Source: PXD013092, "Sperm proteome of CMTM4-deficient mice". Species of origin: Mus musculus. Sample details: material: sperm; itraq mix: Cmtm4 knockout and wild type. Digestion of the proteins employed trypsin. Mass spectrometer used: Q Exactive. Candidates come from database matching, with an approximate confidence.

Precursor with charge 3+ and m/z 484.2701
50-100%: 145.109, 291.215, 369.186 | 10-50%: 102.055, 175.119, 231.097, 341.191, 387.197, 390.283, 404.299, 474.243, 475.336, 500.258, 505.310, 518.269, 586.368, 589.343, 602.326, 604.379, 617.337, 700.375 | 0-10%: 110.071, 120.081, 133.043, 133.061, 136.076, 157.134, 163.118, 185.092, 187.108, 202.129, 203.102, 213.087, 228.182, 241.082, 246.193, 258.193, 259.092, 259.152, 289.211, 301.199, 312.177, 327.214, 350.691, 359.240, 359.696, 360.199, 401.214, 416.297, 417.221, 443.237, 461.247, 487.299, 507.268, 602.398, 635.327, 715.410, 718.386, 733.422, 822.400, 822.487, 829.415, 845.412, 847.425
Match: [iTRAQ4plex]-NTTGVTEEALK[iTRAQ4plex]
Probability: 0.99
Also possible: none in contention
Chemical formula: C56[13C]6H107N15[15N]2O22
Theoretical neutral mass: 1449.7919 Da
Cleavages seen: 10 of 10
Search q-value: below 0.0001
Protein match: Spectrin alpha chain, non-erythrocytic 1 (Sptan1, P16546)
Organism: Mus musculus
Order not fixed by the main ion series: none
Ions assigned:
- y1, 291.215
- intact tag, 145.109
- b4, 518.269
- y2, 404.299
- y3, 475.336
- b5, 617.337
- b6-18, 700.375
- y4, 604.379
- E immonium, 102.055
- a5, 589.343
- b4-18, 500.258
- internal TE, 231.097
- y4-18, 586.368
- internal TT, 203.102
- b2, 360.199
- b1, 259.152
- b3, 461.247
- b7, 847.425
- internal EE-18, 241.082
- b6, 718.386
- b3-18, 443.237
- internal TE-18, 213.087
- y5, 733.422
- internal EE, 259.092
- b7-18, 829.415
- y5-18, 715.410
- internal TT-18, 185.092